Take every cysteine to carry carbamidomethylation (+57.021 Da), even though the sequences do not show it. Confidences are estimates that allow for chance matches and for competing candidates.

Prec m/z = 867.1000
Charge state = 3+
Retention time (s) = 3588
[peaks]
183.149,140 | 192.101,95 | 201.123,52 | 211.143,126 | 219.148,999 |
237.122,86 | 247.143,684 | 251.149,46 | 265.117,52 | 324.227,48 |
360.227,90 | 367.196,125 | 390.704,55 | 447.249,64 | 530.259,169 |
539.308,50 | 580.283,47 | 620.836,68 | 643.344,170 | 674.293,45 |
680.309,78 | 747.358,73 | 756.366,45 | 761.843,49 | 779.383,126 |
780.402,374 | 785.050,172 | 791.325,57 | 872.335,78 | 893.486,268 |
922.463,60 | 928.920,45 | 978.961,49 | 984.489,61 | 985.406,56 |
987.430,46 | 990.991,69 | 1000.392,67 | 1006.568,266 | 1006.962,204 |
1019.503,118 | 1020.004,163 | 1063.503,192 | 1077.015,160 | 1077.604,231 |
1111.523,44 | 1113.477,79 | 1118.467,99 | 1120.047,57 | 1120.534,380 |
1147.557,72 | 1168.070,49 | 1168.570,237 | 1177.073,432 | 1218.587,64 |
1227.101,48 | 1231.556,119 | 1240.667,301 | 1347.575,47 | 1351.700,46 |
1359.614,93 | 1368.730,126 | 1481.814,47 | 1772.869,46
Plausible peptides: {"FVLSN(+0.98)GHACMLQYALLHLYGYK": "very strong, 98%"}
Precursor mass error: +0.7 ppm | Intensity explained: 78%
Assignments: 219.148 (a2+), 247.143 (b2+), 1177.073 (y20++), 1120.534 (y19++), 780.402 (y6+), 1240.667 (y10+), 893.486 (y7+), 1006.568 (y8+), 1168.570 (y20-NH3++), 1077.604 (y9+), 785.050 (y20+++), 643.344 (y5+), 530.259 (y4+), 1020.004 (y17++ M+1), 1077.015 (y18++), 1368.730 (y11+), 367.196 (y3+), 1231.556 (b11+), 1019.503 (y17++), 1118.467 (b10+), 1359.614 (b12+), 360.227 (b3+), 680.309 (b12++), 747.358 (y19+++), 990.991 (y16++), 620.836 (y10++), 447.249 (y7++), 922.463 (y15++), 390.704 (y6++), 201.123 (int LS), 539.308 (y9++), 1168.070 (y20-H2O++), 761.843 (b13++), 1481.814 (y12+), 987.430 (b9+), 1772.869 (y14+), 1351.700 (y11-NH3+), 251.149 (int LH), 756.366 (b7+), 1111.523 (y19-H2O++)

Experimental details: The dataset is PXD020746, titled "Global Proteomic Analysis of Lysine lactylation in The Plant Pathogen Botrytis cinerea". The sample: organism: Botrytis cinerea; strain: B05.10; material: mycelium; genotype: wild type; medium: YEPD; extract: anti-lactyllysine enriched tryptic peptides. Proteins were proteolysed with trypsin. These are HCD spectra acquired on Q Exactive HF.